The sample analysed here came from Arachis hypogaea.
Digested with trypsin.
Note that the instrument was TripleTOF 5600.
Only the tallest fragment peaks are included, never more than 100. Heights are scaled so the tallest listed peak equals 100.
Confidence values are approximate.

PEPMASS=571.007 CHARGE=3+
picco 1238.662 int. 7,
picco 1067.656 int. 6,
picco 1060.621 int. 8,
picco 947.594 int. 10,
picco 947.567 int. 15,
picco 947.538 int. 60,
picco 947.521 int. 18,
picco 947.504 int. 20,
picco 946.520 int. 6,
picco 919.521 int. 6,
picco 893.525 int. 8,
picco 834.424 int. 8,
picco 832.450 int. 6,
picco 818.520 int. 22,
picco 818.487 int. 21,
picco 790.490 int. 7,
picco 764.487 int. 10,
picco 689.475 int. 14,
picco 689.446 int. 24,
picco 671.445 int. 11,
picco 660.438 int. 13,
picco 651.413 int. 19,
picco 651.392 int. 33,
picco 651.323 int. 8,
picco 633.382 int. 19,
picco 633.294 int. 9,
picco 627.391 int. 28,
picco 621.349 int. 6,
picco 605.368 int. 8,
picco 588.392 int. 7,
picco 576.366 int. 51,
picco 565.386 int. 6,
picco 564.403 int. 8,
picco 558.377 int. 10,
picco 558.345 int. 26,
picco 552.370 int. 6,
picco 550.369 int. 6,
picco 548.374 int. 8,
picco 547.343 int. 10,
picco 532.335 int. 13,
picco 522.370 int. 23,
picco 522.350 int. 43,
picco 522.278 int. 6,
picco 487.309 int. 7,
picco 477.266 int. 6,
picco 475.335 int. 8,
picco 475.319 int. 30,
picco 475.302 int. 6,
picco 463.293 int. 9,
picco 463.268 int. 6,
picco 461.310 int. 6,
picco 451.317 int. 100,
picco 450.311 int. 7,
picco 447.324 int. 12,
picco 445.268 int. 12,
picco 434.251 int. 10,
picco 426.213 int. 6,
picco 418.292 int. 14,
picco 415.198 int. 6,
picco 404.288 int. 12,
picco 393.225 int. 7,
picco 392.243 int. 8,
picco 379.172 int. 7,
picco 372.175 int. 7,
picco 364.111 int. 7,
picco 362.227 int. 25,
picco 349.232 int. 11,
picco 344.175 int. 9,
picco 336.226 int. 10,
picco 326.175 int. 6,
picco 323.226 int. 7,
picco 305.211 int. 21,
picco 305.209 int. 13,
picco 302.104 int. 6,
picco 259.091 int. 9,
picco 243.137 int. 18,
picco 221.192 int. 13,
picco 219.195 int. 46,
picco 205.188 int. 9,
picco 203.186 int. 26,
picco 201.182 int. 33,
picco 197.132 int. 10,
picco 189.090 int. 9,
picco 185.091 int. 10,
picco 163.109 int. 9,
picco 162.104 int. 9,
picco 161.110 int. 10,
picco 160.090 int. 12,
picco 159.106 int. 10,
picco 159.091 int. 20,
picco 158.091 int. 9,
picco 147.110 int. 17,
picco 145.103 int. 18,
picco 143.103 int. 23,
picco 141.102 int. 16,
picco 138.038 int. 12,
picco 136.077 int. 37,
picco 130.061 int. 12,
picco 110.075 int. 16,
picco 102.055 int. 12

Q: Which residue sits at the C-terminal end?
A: K, lysine.

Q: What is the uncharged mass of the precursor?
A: 1709.999 Da, found by subtracting 1.00728 from the m/z and multiplying the difference by 3.

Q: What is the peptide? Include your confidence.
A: (itraq8)-GLTLEEIEAK(itraq8), confident, 99%

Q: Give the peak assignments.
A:
451.317,y1
522.350,y2
651.392,y3
764.487,y4
893.525,y5
362.227,b1
475.319,b2
576.366,b3
689.446,b4
818.487,b5
947.538,b6
1060.621,b7
633.382,y3-18
558.345,b3-18
671.445,b4-18
447.324,a2
548.374,a3
372.175,internal LEE
102.055,immonium E
305.211,whole tag

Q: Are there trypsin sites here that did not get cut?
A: None.

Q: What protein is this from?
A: Major facilitator superfamily (MFS) profile domain-containing protein (Ahy_A03g016135, A0A445E2E2), residues 490 to 499 (other genes whose proteins hold it: 1).